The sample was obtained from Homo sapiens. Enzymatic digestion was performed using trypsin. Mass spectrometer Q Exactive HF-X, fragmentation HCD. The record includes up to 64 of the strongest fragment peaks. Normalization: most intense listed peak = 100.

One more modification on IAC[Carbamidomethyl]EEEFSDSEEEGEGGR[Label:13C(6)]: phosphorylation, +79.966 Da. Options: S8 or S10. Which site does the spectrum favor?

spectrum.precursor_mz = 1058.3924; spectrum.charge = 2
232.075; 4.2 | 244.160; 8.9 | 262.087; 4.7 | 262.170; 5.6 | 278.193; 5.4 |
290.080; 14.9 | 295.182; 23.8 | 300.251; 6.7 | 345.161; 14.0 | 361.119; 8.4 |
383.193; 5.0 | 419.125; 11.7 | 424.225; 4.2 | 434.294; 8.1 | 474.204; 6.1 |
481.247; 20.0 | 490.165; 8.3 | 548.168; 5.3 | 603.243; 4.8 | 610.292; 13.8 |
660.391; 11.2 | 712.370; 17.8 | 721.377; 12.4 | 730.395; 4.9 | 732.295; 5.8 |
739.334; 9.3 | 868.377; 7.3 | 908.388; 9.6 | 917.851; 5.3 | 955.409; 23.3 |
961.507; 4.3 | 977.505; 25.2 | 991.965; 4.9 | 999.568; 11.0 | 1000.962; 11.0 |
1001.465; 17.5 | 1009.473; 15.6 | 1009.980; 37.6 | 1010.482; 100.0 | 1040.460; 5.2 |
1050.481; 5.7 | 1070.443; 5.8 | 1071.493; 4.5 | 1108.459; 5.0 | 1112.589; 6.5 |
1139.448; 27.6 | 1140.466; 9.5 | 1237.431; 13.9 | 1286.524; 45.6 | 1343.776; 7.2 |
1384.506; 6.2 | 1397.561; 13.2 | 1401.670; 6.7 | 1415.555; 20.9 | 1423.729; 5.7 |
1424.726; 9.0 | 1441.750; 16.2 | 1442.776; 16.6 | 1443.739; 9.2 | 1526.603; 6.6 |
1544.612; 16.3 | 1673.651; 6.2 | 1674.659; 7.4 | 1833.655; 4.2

The modification is located at S8, i.e. IAC[Carbamidomethyl]EEEFS[Phospho]DSEEEGEGGR[Label:13C(6)]. The ions y9 at 955.409 and y10 at 1070.443 fit S8 and not S10.

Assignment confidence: 0.99
Matched peaks:
mz,ion
295.182,y3
345.161,b3
361.119,AC[Carbamidomethyl]E internal
419.125,C[Carbamidomethyl]EE internal
424.225,y4
474.204,b4
481.247,y5
490.165,AC[Carbamidomethyl]EE internal
548.168,C[Carbamidomethyl]EEE internal
603.243,b5
610.292,y6
732.295,b6
739.334,y7
868.377,y8
955.409,y9
1070.443,y10
1139.448,y11-98
1237.431,y11
1286.524,y12-98
1384.506,y12
1415.555,y13-98
1544.612,y14-98
1673.651,y15-98
1674.659,y15-98+i